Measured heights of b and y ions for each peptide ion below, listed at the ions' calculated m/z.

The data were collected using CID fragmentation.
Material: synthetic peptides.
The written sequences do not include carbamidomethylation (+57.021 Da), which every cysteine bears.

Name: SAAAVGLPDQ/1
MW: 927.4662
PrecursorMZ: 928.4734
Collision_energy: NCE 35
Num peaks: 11
359.1561 35 y(3)
400.2191 6 b(5)
457.2405 6 b(6)
472.2402 7 y(4)
529.2617 22 y(5)
570.3246 100 b(7)
628.3301 15 y(6)
667.3774 3 b(8)
699.3672 10 y(7)
770.4043 6 y(8)
782.4043 13 b(9)

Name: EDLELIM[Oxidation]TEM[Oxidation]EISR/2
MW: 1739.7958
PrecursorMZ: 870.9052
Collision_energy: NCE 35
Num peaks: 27
262.1510 8 y(2)
358.1609 5 b(3)
375.2350 7 y(3)
441.2053 2 y(7)++
487.2035 8 b(4)
504.2776 9 y(4)
571.2650 2 y(9)++
600.2875 22 b(5)
627.8071 3 y(10)++
651.3130 13 y(5)
692.3284 7 y(11)++
713.3716 27 b(6)
748.8704 12 y(12)++
780.3557 17 y(6)
806.3839 10 y(13)++
860.4070 15 b(7)
881.4033 36 y(7)
961.4547 7 b(8)
1028.4387 100 y(8)
1090.4973 5 b(9)
1141.5228 50 y(9)
1237.5327 7 b(10)
1254.6068 25 y(10)
1366.5753 6 b(11)
1383.6494 5 y(11)
1479.6593 21 b(12)
1566.6914 5 b(13)

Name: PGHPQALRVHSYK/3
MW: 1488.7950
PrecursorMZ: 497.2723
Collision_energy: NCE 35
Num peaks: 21
147.1128 1 y(1)
155.0815 1 b(2)
195.1002 2 b(4)++
292.1404 11 b(3)
310.1761 3 y(2)
397.2082 4 y(3)
429.2407 1 b(8)++
451.7640 2 y(7)++
478.7749 46 b(9)++
487.2825 4 y(8)++
517.2518 1 b(5)
534.2671 2 y(4)
547.3043 6 b(10)++
551.3118 2 y(9)++
590.8203 30 b(11)++
599.8382 100 y(10)++
633.3355 1 y(5)
668.3677 16 y(11)++
672.3520 28 b(12)++
696.8784 16 y(12)++
701.3729 4 b(7)

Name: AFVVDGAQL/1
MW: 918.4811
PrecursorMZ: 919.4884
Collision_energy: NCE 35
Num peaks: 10
318.1812 3 b(3)
417.2496 5 b(4)
503.2460 11 y(5)
532.2766 12 b(5)
589.2980 7 b(6)
602.3144 14 y(6)
660.3351 86 b(7)
701.3828 17 y(7)
788.3937 100 b(8)
848.4512 25 y(8)

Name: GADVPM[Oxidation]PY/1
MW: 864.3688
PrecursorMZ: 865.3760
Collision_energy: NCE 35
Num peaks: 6
279.1339 5 y(2)
523.2221 100 y(4)
587.2494 19 b(6)
622.2905 2 y(5)
684.3021 6 b(7)
737.3174 2 y(6)

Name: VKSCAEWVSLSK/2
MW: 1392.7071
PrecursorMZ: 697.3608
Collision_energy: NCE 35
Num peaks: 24
228.1707 8 b(2)
234.1448 3 y(2)
315.2027 2 b(3)
347.2289 2 y(3)
360.2080 2 y(6)++
434.2609 16 y(4)
475.2333 3 b(4)
533.3293 4 y(5)
546.2704 3 b(5)
580.7921 1 b(10)++
583.7792 2 y(10)++
624.3081 5 b(11)++
647.8267 25 y(11)++
675.3130 16 b(6)
719.4086 12 y(6)
848.4512 10 y(7)
861.3923 6 b(7)
919.4883 11 y(8)
960.4608 16 b(8)
1047.4928 5 b(9)
1079.5190 18 y(9)
1160.5769 9 b(10)
1166.5510 100 y(10)
1247.6089 9 b(11)

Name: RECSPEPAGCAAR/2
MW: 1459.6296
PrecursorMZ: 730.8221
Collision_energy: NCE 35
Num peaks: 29
286.1510 2 b(2)
303.1448 3 y(6)++
317.1932 2 y(3)
428.6845 2 b(7)++
446.1816 9 b(3)
464.7189 7 y(9)++
477.2238 5 y(4)
492.7138 5 b(9)++
508.2349 6 y(10)++
533.2137 11 b(4)
534.2453 12 y(5)
572.7291 6 b(10)++
605.2824 4 y(6)
608.2477 9 b(11)++
630.2664 8 b(5)
643.7662 8 b(12)++
652.7715 14 y(12)++
702.3351 94 y(7)
759.3090 100 b(6)
856.3618 6 b(7)
927.3989 14 b(8)
928.4305 31 y(9)
984.4203 5 b(9)
1015.4626 11 y(10)
1144.4510 4 b(10)
1175.4932 14 y(11)
1215.4882 2 b(11)
1286.5253 29 b(12)
1304.5358 17 y(12)

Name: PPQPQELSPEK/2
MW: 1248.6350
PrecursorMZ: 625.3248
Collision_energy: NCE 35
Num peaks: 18
276.1554 4 y(2)
323.1714 16 b(3)
373.2082 47 y(3)
460.2402 30 y(4)
464.2427 4 y(8)++
528.2720 1 y(9)++
548.2827 5 b(5)
573.3243 29 y(5)
576.7984 50 y(10)++
677.3253 29 b(6)
702.3668 5 y(6)
790.4094 19 b(7)
830.4254 4 y(7)
877.4414 61 b(8)
927.4782 100 y(8)
1055.5367 7 y(9)
1103.5367 31 b(10)
1152.5895 10 y(10)

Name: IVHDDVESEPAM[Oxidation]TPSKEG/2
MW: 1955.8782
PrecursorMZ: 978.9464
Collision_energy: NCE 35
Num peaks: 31
333.1768 2 y(3)
350.2187 7 b(3)
465.2456 4 b(4)
467.2209 3 y(9)++
517.2617 19 y(5)
580.2725 12 b(5)
596.7776 4 b(11)++
618.3093 14 y(6)
679.3409 17 b(6)
765.3447 5 y(7)
808.3835 23 b(7)
812.8616 2 b(15)++
836.3818 2 y(8)
872.8702 100 y(16)++
876.9091 2 b(16)++
895.4156 9 b(8)
922.4044 8 y(17)++
933.4346 76 y(9)
941.4304 27 b(17)++
1024.4581 51 b(9)
1062.4772 8 y(10)
1149.5093 25 y(11)
1192.5481 6 b(11)
1278.5519 24 y(12)
1339.5835 14 b(12)
1377.6202 13 y(13)
1440.6311 18 b(13)
1492.6472 11 y(14)
1607.6741 14 y(15)
1624.7159 1 b(15)
1744.7330 2 y(16)

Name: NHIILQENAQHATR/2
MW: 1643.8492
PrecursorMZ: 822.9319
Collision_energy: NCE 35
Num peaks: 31
252.1091 22 b(2)
276.1666 12 y(2)
347.2037 28 y(3)
365.1932 56 b(3)
424.7349 6 b(7)++
478.2773 34 b(4)
484.2627 28 y(4)
517.2749 6 b(9)++
581.3042 3 b(10)++
584.2969 6 y(10)++
591.3613 31 b(5)
612.3212 25 y(5)
683.3583 16 y(6)
685.3522 3 b(12)++
697.3810 12 y(12)++
719.4199 19 b(6)
735.8760 6 b(13)++
765.9104 22 y(13)++
797.4012 66 y(7)
848.4625 16 b(7)
926.4438 50 y(8)
962.5054 9 b(8)
1033.5425 12 b(9)
1054.5024 66 y(9)
1161.6011 28 b(10)
1167.5865 100 y(10)
1280.6705 88 y(11)
1298.6600 12 b(11)
1369.6971 16 b(12)
1393.7546 34 y(12)
1470.7448 9 b(13)